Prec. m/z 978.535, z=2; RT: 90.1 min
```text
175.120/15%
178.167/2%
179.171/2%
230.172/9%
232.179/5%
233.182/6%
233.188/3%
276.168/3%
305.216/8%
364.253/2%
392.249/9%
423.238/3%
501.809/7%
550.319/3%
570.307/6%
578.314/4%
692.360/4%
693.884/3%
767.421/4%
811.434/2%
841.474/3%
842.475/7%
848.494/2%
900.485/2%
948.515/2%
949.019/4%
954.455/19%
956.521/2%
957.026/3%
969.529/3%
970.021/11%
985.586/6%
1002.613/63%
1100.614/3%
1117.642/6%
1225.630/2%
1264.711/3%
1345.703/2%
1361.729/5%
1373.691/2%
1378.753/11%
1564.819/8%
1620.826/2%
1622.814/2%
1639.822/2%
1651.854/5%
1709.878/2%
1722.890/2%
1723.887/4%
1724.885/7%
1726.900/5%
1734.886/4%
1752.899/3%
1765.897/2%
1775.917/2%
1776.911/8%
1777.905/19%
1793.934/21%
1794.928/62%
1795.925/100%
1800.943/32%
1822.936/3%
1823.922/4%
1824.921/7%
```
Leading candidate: [+304.2071]-SGENFDK[+304.2071]FFTR
Chance of being right: 0.99
Modifications: a TMTpro tag on the N-terminus and a TMTpro tag on K7 | Elemental formula: C77[13C]14H136N18[15N]4O25 | Calculated monoisotopic mass: 1955.0398 Da | Matched intensity: 38% | Bond coverage: 9 of 10
Peak labels:
175.120 y1
276.168 y2
423.238 y3
570.307 y4
1002.613 y5
501.809 y5²⁺
1117.642 y6
1264.711 y7
1378.753 y8
1564.819 y10
392.249 b1
578.314 b3
692.360 b4
954.455 b6
693.884 b7²⁺
767.421 b8²⁺
985.586 y5-NH3
1100.614 y6-NH3
1361.729 y8-NH3
364.253 a1
550.319 a3
969.529 precursor-H2O²⁺
970.021 precursor-NH3²⁺
842.475 int FDK[+304.2071]F
305.216 tag ion

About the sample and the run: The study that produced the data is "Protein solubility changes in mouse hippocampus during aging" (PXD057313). The sample under study is from Mus musculus. Sample conditions: run type: fraction series; material: hippocampus; fraction: 9. The proteins were cleaved with trypsin. Peptides were fragmented with HCD and the spectra were recorded on Orbitrap Exploris 480.